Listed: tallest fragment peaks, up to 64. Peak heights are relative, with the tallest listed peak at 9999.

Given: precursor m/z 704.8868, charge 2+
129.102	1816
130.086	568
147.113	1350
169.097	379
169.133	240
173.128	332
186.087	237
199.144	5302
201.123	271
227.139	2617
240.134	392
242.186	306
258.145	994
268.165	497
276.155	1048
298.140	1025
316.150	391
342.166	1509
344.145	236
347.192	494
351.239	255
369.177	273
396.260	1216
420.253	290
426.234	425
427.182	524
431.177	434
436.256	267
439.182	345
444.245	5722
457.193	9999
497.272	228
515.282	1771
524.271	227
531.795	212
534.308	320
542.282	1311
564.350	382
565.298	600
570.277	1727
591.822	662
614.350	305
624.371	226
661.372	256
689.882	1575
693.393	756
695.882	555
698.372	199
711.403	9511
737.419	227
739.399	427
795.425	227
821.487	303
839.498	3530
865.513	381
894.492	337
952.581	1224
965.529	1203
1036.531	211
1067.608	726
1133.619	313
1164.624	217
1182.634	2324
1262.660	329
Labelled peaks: 147.113 [y(1) +K]; 276.155 [y(2) +E]; 661.372 [y(12)(2+)]; 201.123 [b(2) +SL]; 316.150 [b(3) +D]; 431.177 [b(4) +D]; 1133.619 [b(11)]; 1262.660 [b(12) +E]; 129.102 [y(1)-H2O]; 130.086 [y(1)-NH3]; 258.145 [y(2)-H2O]; 524.271 [y(5)-NH3]; 298.140 [b(3)-H2O]; 173.128 [a(2)]; 695.882 [precursor-H2O(2+)]
Proposed peptide: SLDDVKPIAPPEK (0.85); alternatively SLDDVKPIPAPEK (0.05)
The order of two neighbouring residues is in doubt.
Calculated monoisotopic mass: 1407.7609 Da
Bonds covered: 6 of 12
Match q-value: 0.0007
Protein match: DUF5689 domain-containing protein (CTM53_00355, A0AAJ3VDA0)
Location: 279-291

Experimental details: The sample was taken from Prevotella intermedia ATCC 25611 = DSM 20706. The protease used was trypsin. Acquisition instrument: Orbitrap Fusion Lumos.